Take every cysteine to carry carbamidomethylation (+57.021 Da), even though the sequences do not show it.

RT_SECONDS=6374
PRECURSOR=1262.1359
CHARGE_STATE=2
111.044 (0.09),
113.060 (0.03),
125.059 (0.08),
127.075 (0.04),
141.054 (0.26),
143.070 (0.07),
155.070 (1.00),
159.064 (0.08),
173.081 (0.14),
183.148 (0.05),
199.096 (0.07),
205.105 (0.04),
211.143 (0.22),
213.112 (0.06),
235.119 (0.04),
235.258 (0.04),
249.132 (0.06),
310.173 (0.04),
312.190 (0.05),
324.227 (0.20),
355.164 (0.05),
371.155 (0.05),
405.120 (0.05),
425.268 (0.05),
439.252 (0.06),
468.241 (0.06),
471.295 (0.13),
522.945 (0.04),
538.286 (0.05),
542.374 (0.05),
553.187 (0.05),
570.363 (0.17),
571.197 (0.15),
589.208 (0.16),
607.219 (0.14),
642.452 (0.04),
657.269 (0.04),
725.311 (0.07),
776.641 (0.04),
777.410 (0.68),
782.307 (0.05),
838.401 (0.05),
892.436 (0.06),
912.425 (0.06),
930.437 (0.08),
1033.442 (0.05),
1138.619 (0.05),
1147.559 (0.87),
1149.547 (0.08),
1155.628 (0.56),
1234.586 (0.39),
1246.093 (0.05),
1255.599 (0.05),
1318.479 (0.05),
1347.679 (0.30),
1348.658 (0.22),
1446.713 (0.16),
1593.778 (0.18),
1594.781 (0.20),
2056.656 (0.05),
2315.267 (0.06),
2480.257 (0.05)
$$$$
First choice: DSN(+0.98)STTPLIFVLSPGTDPAADLYK [strong, 90%]
Molecular formula: C113H175N25O40; Error: +5.7 ppm; Matched intensity: 42%; Bonds covered: 10 of 23; Neutral mass: 2522.257 Da
Ion assignments: y2+ 310.173, int(TPL) 312.190, int(PLI) 324.227, int(PGTD) 371.155, b4+ 405.120, int(PAADL) 468.241, int(PLIF) 471.295, y4+ 538.286, int(PLIFV) 570.363, b6-H2O+ 589.208, b6+ 607.219, y7+ 777.410, y8+ 892.436, b9-H2O+ 912.425, b9+ 930.437, y11+ 1147.559, y12+ 1234.586, y13+ 1347.679

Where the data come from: The sample material stems from Homo sapiens. Conditions of this sample: material: ejaculated spermatozoa. Digestion: trypsin. Fragmentation type: HCD.